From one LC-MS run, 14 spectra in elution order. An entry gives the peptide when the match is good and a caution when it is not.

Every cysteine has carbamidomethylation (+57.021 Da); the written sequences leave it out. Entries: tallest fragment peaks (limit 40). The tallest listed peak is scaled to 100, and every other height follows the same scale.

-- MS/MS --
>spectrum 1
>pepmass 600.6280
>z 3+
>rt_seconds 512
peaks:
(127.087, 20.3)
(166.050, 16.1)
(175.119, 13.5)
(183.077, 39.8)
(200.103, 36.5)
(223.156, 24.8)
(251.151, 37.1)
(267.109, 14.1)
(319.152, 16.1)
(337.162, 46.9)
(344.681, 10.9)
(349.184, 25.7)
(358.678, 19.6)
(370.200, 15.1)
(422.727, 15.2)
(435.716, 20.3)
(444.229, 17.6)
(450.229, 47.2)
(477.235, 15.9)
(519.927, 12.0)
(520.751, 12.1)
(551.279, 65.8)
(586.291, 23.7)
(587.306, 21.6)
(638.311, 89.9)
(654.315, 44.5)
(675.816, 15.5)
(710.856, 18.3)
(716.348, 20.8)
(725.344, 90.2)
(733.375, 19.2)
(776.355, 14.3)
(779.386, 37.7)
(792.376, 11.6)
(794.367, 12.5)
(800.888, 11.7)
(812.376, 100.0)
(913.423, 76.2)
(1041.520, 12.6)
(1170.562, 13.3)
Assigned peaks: 175.12 = y1, 183.08 = b2-NH3, 200.10 = b2, 223.16 = int HI-CO, 251.15 = int HI, 267.11 = int HE, 319.15 = b3-H2O, 337.16 = b3, 349.18 = y3, 358.68 = b6(2+), 435.72 = b7-NH3(2+), 444.23 = b7(2+), 450.23 = y4, 551.28 = y5, 587.31 = b5, 638.31 = y6, 716.35 = b6, 725.34 = y7, 792.38 = y14-NH3(2+), 794.37 = y8-H2O, 800.89 = y14(2+), 812.38 = y8, 913.42 = y9
Call: AQHIHEK[Carbamyl]TSSSTTSSR
How sure: 0.90
Calculated monoisotopic mass: 1798.8558 Da; Intensity explained: 73%; Protein: Pup--protein ligase (pafA, A0A0S4KUZ5); Position in protein: 178-193

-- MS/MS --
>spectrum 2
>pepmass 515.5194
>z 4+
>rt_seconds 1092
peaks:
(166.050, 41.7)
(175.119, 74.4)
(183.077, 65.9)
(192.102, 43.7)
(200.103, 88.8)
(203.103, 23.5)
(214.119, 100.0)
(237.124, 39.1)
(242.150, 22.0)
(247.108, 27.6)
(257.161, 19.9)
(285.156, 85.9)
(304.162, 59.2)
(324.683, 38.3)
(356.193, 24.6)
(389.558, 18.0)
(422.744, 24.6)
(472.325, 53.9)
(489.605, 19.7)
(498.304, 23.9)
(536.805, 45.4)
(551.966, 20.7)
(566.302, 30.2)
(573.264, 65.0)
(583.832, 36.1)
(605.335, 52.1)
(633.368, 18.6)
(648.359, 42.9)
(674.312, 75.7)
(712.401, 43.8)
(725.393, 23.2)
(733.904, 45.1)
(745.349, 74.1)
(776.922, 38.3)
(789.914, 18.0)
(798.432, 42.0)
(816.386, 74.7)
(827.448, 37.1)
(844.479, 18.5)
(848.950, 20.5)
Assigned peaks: 175.12 = y1, 183.08 = b2-NH3, 200.10 = b2, 324.68 = y5(2+), 422.74 = y7(2+), 489.61 = y13(3+), 536.81 = y9(2+), 566.30 = y15(3+), 605.34 = y10(2+), 648.36 = y5, 725.39 = y13-NH3(2+), 733.90 = y13(2+), 789.91 = y14-NH3(2+), 798.43 = y14(2+), 827.45 = y7-NH3, 844.48 = y7, 848.95 = y15(2+)
Call: AQYTEGTVHGK[Carbamyl]PVPGYRR
How sure: 0.85
Calculated monoisotopic mass: 2058.0395 Da; Intensity explained: 40%; Protein: Glucose-6-phosphate 1-dehydrogenase (zwf, A0A0S4KSH0); Position in protein: 315-332

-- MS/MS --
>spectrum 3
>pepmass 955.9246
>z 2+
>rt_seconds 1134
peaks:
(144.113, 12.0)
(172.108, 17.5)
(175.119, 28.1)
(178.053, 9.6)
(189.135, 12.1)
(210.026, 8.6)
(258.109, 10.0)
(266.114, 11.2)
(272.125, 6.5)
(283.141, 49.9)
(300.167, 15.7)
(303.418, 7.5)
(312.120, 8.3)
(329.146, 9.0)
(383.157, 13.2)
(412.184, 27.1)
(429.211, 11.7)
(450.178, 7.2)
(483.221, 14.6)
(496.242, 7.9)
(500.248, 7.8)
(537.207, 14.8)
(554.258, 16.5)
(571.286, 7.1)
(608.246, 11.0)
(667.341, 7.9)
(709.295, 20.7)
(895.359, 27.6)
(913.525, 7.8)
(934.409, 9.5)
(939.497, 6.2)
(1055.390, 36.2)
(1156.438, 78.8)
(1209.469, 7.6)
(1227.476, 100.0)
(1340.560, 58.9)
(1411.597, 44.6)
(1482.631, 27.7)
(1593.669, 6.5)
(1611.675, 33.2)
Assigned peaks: 144.11 = a1, 175.12 = y1, 258.11 = int QE, 272.13 = int EAA, 283.14 = b2-NH3, 300.17 = b2, 329.15 = int QEA, 412.18 = b3-NH3, 429.21 = b3, 450.18 = y3, 483.22 = b4-NH3, 500.25 = b4, 537.21 = y4, 554.26 = b5-NH3, 571.29 = b5, 608.25 = y5, 667.34 = b6-NH3, 709.30 = y6, 895.36 = y8, 1055.39 = y9, 1156.44 = y10, 1209.47 = y11-H2O, 1227.48 = y11, 1340.56 = y12, 1411.60 = y13, 1482.63 = y14, 1593.67 = y15-H2O, 1611.68 = y15
Call: K[Carbamyl]QEAALATCGETASCDR
How sure: 0.75
Next best: [Carbamyl]-KQEAALATCGETASCDR (prob. 0.10)
Protein: Uncharacterized protein (NITINOP_2115, A0A0S4KTI3); Position in protein: 47-63

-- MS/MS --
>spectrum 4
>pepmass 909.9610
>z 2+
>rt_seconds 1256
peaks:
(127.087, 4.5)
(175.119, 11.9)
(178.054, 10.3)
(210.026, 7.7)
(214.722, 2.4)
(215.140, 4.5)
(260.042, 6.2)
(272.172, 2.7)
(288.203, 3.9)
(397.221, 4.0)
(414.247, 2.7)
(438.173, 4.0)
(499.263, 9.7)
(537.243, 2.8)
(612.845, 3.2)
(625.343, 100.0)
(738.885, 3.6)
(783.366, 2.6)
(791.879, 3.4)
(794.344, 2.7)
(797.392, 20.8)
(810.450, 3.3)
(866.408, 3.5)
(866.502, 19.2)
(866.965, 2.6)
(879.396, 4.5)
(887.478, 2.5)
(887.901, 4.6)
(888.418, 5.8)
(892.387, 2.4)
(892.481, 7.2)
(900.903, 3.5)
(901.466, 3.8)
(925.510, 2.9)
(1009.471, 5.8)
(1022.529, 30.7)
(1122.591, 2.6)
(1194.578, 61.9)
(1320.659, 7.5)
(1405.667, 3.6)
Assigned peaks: 175.12 = y1, 215.14 = int TL, 397.22 = y4-NH3, 414.25 = y4, 499.26 = b4, 625.34 = y6, 738.89 = y14(2+), 797.39 = y8, 810.45 = b7, 1009.47 = y10, 1022.53 = b9, 1194.58 = b11, 1320.66 = y13, 1405.67 = b13
Call: VNERPTLPN[Deamidated]GDPNPAAR
How sure: 0.90
Calculated monoisotopic mass: 1817.9020 Da; Intensity explained: 69%; Protein: PBP domain-containing protein (NITINOP_1683, A0A0S4KYC1); Position in protein: 119-135

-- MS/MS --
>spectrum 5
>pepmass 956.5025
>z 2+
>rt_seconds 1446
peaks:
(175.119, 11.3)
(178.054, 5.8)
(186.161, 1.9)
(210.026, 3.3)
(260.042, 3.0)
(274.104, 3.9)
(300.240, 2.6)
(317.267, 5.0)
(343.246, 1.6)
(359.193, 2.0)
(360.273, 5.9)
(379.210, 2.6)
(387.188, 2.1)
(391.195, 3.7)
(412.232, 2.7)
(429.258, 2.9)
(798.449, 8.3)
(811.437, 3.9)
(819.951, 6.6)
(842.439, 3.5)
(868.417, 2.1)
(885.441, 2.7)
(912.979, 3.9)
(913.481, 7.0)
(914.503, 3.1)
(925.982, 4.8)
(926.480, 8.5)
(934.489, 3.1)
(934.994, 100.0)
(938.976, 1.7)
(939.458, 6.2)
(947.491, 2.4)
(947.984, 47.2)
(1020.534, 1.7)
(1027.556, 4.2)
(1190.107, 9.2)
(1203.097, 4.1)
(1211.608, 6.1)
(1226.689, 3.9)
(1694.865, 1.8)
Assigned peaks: 175.12 = y1, 274.10 = b3, 359.19 = a4, 387.19 = b4, 391.20 = y3, 811.44 = y14-NH3(2+), 819.95 = y14(2+), 868.42 = y7-NH3, 885.44 = y7, 947.49 = parent-H2O(2+), 947.98 = parent-NH3(2+), 1027.56 = b10
Call: TGDIVSGQIRPPK[Carbamyl]ESER
How sure: 0.35

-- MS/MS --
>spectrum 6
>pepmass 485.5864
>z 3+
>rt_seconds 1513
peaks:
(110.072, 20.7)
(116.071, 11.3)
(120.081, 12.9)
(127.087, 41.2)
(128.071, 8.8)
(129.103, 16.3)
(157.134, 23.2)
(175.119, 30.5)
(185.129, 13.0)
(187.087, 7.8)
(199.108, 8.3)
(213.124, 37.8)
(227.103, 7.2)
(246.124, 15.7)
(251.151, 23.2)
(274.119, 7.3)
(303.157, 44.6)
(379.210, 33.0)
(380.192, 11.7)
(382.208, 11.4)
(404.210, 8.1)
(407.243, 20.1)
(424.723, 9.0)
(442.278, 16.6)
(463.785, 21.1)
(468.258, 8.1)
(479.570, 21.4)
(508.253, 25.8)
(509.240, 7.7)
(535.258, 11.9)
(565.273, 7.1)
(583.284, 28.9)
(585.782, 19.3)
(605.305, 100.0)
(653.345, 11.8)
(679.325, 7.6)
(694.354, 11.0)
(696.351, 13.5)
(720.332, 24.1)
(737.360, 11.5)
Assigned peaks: no assignments
Call: unidentified

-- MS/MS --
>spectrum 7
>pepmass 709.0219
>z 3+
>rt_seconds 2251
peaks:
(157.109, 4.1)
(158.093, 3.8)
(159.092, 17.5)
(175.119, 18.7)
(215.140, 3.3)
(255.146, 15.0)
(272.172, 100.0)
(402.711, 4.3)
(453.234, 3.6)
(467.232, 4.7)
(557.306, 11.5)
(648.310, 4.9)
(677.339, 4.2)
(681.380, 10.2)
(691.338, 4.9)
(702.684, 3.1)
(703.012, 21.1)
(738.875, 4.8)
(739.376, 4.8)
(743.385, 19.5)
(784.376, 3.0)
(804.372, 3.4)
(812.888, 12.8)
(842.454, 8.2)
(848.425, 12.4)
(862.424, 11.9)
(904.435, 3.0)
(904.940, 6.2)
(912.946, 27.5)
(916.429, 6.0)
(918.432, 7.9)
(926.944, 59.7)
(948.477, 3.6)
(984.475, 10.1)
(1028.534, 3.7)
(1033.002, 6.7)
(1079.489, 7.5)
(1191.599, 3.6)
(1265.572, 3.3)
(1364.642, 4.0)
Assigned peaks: 157.11 = y1-H2O, 158.09 = y1-NH3, 159.09 = Imm-W, 175.12 = y1, 255.15 = y2-NH3, 272.17 = y2, 402.71 = b6(2+), 467.23 = b7(2+), 557.31 = y5, 648.31 = b5, 691.34 = b10(2+), 702.68 = parent-H2O(3+), 703.01 = parent-NH3(3+), 738.88 = y11(2+), 739.38 = y11(2+) M+1, 743.39 = y6, 784.38 = b11(2+), 804.37 = b12-NH3(2+), 812.89 = b12(2+), 842.45 = y7, 862.42 = b13(2+), 916.43 = b7-NH3, 918.43 = b14-NH3(2+), 926.94 = b14(2+), 984.48 = y15(2+), 1028.53 = y8, 1079.49 = b8-NH3, 1191.60 = y9, 1265.57 = b9-NH3, 1364.64 = b10-NH3
Call: RFTNEREYWVWGVEPR isolated at M+1
How sure: 0.99
Calculated monoisotopic mass: 2123.0337 Da; Intensity explained: 83%; Protein: Putative Iron(III) dicitrate transport protein FecA (NITINOP_1884, A0A0S4KUJ1); Position in protein: 385-400

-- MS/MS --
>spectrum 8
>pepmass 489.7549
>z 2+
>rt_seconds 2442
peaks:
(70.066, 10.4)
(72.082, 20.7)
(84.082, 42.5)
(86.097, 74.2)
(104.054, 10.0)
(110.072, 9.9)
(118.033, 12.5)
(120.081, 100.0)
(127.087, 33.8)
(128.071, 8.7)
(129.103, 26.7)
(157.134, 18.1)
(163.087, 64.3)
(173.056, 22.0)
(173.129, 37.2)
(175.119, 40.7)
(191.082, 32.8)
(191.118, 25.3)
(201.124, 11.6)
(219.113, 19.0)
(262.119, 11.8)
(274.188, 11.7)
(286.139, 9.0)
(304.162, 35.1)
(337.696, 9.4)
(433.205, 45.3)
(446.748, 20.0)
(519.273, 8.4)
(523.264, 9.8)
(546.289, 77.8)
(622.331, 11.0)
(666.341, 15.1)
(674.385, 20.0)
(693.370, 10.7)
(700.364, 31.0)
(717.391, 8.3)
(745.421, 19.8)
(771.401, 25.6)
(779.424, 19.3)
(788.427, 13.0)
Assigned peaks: 72.08 = Imm-V, 86.10 = Imm-L/I, 120.08 = Imm-F, 173.06 = b1, 175.12 = y1, 286.14 = b2, 523.26 = y4, 622.33 = y5, 693.37 = y6
Call: [Carbamyl]-ELAVNSFR
How sure: 0.70

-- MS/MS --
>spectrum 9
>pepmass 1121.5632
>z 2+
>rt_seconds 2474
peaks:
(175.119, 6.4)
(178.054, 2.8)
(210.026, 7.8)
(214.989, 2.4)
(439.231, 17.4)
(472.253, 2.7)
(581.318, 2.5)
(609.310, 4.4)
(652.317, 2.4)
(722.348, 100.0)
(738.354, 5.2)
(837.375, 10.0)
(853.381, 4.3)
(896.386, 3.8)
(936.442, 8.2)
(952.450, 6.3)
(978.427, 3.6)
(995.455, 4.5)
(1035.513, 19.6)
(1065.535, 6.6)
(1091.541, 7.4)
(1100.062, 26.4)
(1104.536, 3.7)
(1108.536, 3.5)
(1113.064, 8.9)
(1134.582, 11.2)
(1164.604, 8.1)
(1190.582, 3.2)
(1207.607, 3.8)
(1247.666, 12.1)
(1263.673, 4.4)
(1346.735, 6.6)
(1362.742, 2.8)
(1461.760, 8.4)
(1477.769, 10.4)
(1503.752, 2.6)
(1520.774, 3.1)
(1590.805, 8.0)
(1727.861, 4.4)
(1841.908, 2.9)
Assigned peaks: 175.12 = y1, 439.23 = y3, 652.32 = b6, 722.35 = y6, 837.38 = y7, 896.39 = b8, 936.44 = y8, 978.43 = b9-NH3, 995.46 = b9, 1035.51 = y9, 1108.54 = b10, 1134.58 = y10, 1190.58 = b11-NH3, 1207.61 = b11, 1247.67 = y11, 1346.74 = y12, 1461.76 = y13, 1503.75 = b14-NH3, 1520.77 = b14, 1590.81 = y14, 1727.86 = y15, 1841.91 = y16
Call: [Carbamyl]-SAAKNHEDVLVVVDPADYTR
How sure: 0.50
Next best: SAAK[Carbamyl]NHEDVLVVVDPADYTR (prob. 0.35)
Protein: Bifunctional purine biosynthesis protein PurH (purH, A0A0S4KW79); Position in protein: 135-154

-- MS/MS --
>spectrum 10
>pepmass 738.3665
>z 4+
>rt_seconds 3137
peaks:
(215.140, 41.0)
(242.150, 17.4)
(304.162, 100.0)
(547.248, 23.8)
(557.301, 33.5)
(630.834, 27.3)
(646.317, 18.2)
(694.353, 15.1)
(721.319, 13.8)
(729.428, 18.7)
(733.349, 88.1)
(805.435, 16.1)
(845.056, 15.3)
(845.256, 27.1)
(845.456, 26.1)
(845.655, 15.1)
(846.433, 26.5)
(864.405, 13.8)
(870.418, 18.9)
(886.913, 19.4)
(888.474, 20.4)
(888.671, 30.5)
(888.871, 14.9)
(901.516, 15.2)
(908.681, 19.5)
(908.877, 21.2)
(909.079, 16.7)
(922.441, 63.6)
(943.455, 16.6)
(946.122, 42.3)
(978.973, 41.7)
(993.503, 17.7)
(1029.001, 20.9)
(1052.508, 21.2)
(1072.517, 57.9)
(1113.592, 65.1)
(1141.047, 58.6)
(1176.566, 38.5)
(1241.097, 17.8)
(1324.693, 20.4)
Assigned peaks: 242.15 = b3, 304.16 = y2, 547.25 = y4, 646.32 = y5, 733.35 = y6, 846.43 = y7, 870.42 = y22(3+), 922.44 = y24(3+), 943.46 = b17(2+), 946.12 = y25(3+), 978.97 = b18(2+), 993.50 = y8, 1029.00 = y17(2+), 1052.51 = b19(2+), 1072.52 = y18(2+), 1141.05 = y19(2+), 1176.57 = y20(2+), 1324.69 = y11
Call: IAGVEQAHSCFGRPDIFAFISVQDER isolated at M+1
How sure: 0.98
Calculated monoisotopic mass: 2948.4239 Da; Intensity explained: 58%; Protein: Putative Regulator protein, AsnC family (NITINOP_2106, A0A0S4KX35); Position in protein: 26-51

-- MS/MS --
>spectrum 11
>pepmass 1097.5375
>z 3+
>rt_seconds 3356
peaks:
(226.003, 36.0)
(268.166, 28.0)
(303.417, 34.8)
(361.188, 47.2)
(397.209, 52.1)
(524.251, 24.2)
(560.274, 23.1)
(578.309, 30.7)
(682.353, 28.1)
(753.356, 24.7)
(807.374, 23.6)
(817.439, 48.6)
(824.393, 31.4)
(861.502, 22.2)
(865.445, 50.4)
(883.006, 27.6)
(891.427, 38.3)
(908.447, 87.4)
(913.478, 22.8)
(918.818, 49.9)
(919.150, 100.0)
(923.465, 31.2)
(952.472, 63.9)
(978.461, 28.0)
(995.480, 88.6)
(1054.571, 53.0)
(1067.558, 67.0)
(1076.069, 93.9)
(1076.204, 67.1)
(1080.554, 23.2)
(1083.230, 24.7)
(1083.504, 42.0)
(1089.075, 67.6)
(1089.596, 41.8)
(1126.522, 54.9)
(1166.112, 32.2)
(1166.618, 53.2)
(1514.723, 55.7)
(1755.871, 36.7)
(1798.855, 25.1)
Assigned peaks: 268.17 = int PAV, 361.19 = b3, 397.21 = int PAVE, 524.25 = b4, 560.27 = int PAVEY, 682.35 = y6, 753.36 = b7, 807.37 = b8-NH3, 824.39 = b8, 891.43 = y8-NH3, 908.45 = y8, 923.47 = b9, 978.46 = y9-NH3, 995.48 = y9, 1126.52 = y10, 1798.86 = y16
Call: NVFYTGAAVNQQAQPAVEYLMSPEGGSYK[Carbamyl]K
How sure: 0.40

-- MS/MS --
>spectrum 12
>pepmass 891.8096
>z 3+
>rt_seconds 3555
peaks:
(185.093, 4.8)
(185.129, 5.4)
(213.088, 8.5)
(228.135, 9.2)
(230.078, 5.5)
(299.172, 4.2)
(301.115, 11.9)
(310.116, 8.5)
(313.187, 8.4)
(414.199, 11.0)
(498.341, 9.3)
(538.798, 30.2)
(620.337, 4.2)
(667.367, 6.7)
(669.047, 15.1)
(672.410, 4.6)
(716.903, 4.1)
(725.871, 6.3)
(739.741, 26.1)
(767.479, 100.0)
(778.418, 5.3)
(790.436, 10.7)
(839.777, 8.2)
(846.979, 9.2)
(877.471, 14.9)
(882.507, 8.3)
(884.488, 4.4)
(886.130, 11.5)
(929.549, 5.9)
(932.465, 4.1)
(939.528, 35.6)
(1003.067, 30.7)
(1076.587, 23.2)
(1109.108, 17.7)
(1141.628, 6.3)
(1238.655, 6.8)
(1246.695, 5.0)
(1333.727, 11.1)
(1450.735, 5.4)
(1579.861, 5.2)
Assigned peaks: 185.09 = int PS, 213.09 = int DP, 228.14 = b2, 230.08 = int ND, 301.12 = int AND, 310.12 = int HGD, 313.19 = int PSK, 498.34 = y4, 538.80 = y10(2+), 667.37 = y13(2+), 672.41 = int PSKLFV, 716.90 = y14(2+), 767.48 = y7, 790.44 = y15(2+), 839.78 = y24(3+), 846.98 = y16(2+), 882.51 = y8, 886.13 = parent-NH3(3+), 939.53 = y9, 1003.07 = y19(2+), 1076.59 = y10, 1109.11 = y21(2+), 1246.70 = y12, 1333.73 = y13, 1579.86 = y15
Call: [Carbamyl]-LANDPDPSKLFVSGIHGDPATPLLR
How sure: 0.50
Next best: LANDPDPSK[Carbamyl]LFVSGIHGDPATPLLR (prob. 0.10)

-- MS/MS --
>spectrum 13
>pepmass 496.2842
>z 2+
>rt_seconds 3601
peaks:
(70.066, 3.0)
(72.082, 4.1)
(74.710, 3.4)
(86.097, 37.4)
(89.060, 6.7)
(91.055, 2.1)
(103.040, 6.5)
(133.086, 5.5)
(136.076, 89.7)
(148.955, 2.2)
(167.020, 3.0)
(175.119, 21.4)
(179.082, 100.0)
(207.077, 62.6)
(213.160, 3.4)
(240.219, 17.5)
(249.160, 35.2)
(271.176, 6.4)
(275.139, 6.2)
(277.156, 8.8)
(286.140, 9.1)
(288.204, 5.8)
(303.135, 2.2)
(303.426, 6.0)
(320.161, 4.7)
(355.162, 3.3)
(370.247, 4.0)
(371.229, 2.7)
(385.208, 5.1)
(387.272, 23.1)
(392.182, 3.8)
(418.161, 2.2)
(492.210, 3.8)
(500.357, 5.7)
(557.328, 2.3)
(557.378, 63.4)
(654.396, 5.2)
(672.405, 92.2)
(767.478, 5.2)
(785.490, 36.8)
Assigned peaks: 72.08 = Imm-V, 86.10 = Imm-L/I, 136.08 = Imm-Y, 175.12 = y1, 179.08 = a1, 207.08 = b1, 213.16 = int IV, 271.18 = y2-NH3, 286.14 = int LDG, 288.20 = y2, 320.16 = b2, 370.25 = y3-NH3, 385.21 = int DGIV, 387.27 = y3, 492.21 = b4, 500.36 = y4, 557.38 = y5, 654.40 = y6-H2O, 672.41 = y6, 767.48 = y7-H2O, 785.49 = y7
Call: [Carbamyl]-YLDGIVIR
How sure: 0.85
Calculated monoisotopic mass: 990.5498 Da; Intensity explained: 83%; Protein: Ornithine carbamoyltransferase (argF, A0A0S4KX58); Position in protein: 109-116

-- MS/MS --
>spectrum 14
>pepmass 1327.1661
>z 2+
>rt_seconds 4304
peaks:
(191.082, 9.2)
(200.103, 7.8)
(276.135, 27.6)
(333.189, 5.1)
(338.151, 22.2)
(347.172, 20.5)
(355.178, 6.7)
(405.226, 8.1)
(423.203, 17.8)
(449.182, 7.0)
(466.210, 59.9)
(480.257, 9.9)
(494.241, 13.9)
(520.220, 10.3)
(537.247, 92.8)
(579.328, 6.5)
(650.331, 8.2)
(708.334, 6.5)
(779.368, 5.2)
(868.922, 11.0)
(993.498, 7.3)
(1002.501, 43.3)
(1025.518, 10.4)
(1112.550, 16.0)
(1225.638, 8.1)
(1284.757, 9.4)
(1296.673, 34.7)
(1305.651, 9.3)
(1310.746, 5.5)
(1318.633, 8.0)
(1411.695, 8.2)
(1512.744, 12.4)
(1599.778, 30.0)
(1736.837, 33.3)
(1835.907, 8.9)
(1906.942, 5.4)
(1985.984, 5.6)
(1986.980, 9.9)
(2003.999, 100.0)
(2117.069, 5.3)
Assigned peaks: 191.08 = b1, 200.10 = int QA, 276.14 = int FQ, 333.19 = y3, 338.15 = b2, 347.17 = int FQA, 405.23 = int PAVH, 449.18 = b3-NH3, 466.21 = b3, 480.26 = y4, 520.22 = b4-NH3, 537.25 = b4, 579.33 = y5, 650.33 = b5, 868.92 = y16(2+), 993.50 = y19-H2O(2+), 1002.50 = y19(2+), 1025.52 = y9, 1112.55 = y10, 1225.64 = y11, 1296.67 = y12, 1411.70 = y13, 1512.74 = y14, 1599.78 = y15, 1736.84 = y16, 1835.91 = y17, 1906.94 = y18, 1985.98 = y19-H2O, 1986.98 = y19-NH3, 2004.00 = y19, 2117.07 = y20
Call: [Carbamyl]-FFQAIPAVHSTDALSGQNFVFGTR
How sure: 0.90
Calculated monoisotopic mass: 2652.3085 Da; Intensity explained: 89%; Protein: Multidrug efflux system protein (acrB, A0A0S4KMK0); Position in protein: 594-617

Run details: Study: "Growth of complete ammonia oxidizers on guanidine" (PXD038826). The sample was sourced from Candidatus Nitrospira inopinata. Proteomics of the comammox bacterium Nitrospira inopinata grown on guanidine or ammonium as sole substrate. The design compares protein expression between the two substrate treatments, with replicate cultures. The protease used was trypsin. The fragmentation method was HCD, and the measurements were made on Q Exactive HF.